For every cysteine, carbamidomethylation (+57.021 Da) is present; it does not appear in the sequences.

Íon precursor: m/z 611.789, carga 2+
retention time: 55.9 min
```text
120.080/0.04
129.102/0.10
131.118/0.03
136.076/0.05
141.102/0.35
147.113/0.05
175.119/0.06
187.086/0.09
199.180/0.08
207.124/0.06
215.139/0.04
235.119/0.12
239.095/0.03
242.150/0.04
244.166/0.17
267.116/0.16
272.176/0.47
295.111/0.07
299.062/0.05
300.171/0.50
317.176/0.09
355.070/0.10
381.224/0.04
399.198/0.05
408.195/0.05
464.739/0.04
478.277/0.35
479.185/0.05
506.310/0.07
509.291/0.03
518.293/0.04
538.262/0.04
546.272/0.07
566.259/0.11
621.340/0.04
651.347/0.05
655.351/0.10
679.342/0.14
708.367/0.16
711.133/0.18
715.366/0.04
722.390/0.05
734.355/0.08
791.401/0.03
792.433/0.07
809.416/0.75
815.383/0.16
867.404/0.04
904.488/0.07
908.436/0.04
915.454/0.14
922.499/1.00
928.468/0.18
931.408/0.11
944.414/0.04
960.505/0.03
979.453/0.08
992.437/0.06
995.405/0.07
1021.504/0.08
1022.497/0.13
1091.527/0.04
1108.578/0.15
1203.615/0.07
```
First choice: MYLCHELTR (90%)
Backbone bonds with an ion: 6 of 8; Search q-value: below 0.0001; From protein: Uncharacterized protein (g.31530, A0A1B6GWY4); Position in protein: 409-417
Assigned peaks: 136.08 = immonium Y, 175.12 = y1, 267.12 = a2, 295.11 = b2, 408.20 = b3, 464.74 = y7^2, 518.29 = y4, 546.27 = y8^2, 655.35 = y5, 815.38 = y6, 928.47 = y7, 1091.53 = y8
Apparently also in the isolation window: IWITTEPHPK (2+), giving 147.11 = y1, 244.17 = y2, 300.17 = b2, 381.22 = y3, 478.28 = y4, 708.37 = y6, 809.42 = y7, 922.50 = y8, 1108.58 = y9

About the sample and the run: The sample: organism: Cuerna striata; material: spermatostyles (pooled from several males); extract: SDS-PAGE gel slice, in-gel tryptic digest; fraction: gel slice 2. The sample was digested using trypsin. The experiment used Orbitrap Fusion Lumos as its mass spectrometer.